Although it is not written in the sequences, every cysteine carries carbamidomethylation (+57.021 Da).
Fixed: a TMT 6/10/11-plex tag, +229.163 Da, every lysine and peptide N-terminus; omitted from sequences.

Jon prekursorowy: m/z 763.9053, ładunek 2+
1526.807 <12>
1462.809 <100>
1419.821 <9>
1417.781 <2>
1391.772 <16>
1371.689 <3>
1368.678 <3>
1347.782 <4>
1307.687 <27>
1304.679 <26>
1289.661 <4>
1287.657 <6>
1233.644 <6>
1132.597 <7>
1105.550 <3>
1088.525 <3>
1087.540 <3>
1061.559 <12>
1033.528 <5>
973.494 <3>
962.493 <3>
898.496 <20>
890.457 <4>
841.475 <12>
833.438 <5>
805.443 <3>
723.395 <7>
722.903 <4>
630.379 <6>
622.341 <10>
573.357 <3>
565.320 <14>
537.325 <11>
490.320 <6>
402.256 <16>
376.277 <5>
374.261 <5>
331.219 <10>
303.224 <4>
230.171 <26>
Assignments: 230.17 is whole tag | 303.22 is a1 | 331.22 is b1 | 374.26 is a2 | 376.28 is y1 | 402.26 is b2 | 490.32 is y2 | 537.33 is a3 | 565.32 is b3 | 573.36 is y3-CH4SO | 622.34 is b4 | 630.38 is y4-CH4SO | 805.44 is a6 | 833.44 is b6 | 841.48 is y6-CH4SO | 890.46 is b7 | 898.50 is y7-CH4SO | 962.49 is y7 | 973.49 is b8-CH4SO | 1061.56 is y8-CH4SO | 1087.54 is b9-CH4SO | 1132.60 is y9-CH4SO | 1526.81 is parent
Leading candidate: TAYGPNGM[+15.9949]NK, 99%
Modified residues: oxidation on M8
Calculated mass: 1525.7965 Da
Error: -0.3 ppm
Explained intensity: 47%
Cleavages seen: 8 of 9
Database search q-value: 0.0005
Neutral mass: 1525.796 Da
Order not fixed by the main ion series: P5-N6

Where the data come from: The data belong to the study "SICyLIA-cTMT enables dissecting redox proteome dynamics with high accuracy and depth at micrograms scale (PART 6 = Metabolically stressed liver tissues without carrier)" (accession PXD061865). The sample was sourced from Mus musculus. Sample conditions: strain: C57BL/6J background; material: liver; tmt channels: wild type and ob/ob mouse livers. Proteins were subjected to digestion with trypsin. Data acquired on Orbitrap Fusion Lumos. Fragments with a clear isotope pattern were recalculated as singly charged ions.